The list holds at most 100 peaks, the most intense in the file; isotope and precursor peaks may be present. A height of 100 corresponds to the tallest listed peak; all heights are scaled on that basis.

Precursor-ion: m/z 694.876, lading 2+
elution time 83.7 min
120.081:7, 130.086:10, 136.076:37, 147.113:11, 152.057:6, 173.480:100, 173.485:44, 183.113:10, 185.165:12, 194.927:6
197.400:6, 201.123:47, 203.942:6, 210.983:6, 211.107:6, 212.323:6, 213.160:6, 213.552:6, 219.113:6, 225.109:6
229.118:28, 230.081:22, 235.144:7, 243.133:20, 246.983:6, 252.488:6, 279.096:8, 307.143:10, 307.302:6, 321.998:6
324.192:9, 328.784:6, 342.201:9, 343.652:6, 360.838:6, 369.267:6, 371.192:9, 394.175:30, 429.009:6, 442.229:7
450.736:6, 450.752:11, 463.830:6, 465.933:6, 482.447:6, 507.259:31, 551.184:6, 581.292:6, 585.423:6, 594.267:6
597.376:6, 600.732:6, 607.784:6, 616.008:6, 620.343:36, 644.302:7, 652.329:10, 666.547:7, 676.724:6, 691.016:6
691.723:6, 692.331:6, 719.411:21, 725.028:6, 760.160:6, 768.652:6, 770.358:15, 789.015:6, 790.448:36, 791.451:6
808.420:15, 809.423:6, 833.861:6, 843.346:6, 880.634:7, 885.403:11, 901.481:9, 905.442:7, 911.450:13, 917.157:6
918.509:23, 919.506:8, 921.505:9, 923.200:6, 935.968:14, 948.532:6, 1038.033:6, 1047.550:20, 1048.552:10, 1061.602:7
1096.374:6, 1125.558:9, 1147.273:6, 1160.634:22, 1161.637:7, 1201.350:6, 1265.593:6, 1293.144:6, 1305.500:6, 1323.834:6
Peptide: EVLEQAVLLSC(+57.02)K - 0.99
Mods: carbamidomethylation on C11
Monoisotopic mass: 1387.7381 Da
Explained intensity: 38%
Backbone bonds with an ion: 10 of 11
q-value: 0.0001
Observed mass: 1387.737 Da
Order taken from the database: E1-V2
Labelled peaks: a2 201.123; y5 620.343; y7 790.448; y4 507.259; y3 394.175; b2 229.118; y8 918.509; y10 1160.634; y6 719.411; y9 1047.550; y1 147.113; y8-H2O++ 450.752; y9 isotope 1048.552; y2 307.143; b6-H2O 652.329; y1-NH3 130.086; b3 342.201; y8-NH3 901.481; b3-H2O 324.192; int(LEQ) 371.192; y8 isotope 919.506; int(LEQA) 442.229; y10 isotope 1161.637; b2-H2O 211.107; y7 isotope 791.451; b5-H2O 581.292

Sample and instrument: Sampled organism(s): Chlamydomonas reinhardtii. Recorded for this sample: material: soluble secretome of mating gametes; extract: SDS-PAGE gel slice, tryptic digest. The enzyme used for digestion was trypsin. How were the spectra acquired? On Orbitrap Fusion, using HCD.